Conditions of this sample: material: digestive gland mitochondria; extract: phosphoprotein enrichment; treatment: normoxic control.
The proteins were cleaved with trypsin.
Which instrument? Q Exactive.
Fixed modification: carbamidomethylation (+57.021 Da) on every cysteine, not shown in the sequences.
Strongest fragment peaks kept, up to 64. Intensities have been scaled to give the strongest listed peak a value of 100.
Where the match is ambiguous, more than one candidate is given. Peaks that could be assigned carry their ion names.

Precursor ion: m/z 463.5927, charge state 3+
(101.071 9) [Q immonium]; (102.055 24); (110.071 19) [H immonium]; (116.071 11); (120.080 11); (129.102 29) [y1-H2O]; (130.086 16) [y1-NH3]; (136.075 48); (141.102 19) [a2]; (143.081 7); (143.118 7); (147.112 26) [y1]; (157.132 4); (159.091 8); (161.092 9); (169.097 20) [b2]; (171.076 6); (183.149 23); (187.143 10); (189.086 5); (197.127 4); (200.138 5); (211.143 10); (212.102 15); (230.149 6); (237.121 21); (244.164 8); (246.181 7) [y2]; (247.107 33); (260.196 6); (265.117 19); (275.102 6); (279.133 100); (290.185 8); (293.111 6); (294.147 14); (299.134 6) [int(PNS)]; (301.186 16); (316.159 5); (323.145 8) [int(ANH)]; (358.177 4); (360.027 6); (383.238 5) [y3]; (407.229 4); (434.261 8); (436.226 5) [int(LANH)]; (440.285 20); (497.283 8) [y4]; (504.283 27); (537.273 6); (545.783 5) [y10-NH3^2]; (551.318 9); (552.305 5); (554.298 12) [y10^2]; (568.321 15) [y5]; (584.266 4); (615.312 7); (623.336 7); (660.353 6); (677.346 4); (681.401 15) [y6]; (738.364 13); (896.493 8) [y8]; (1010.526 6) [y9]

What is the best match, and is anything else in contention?
APLPNSQLANHVK (99%)

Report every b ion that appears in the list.
b2.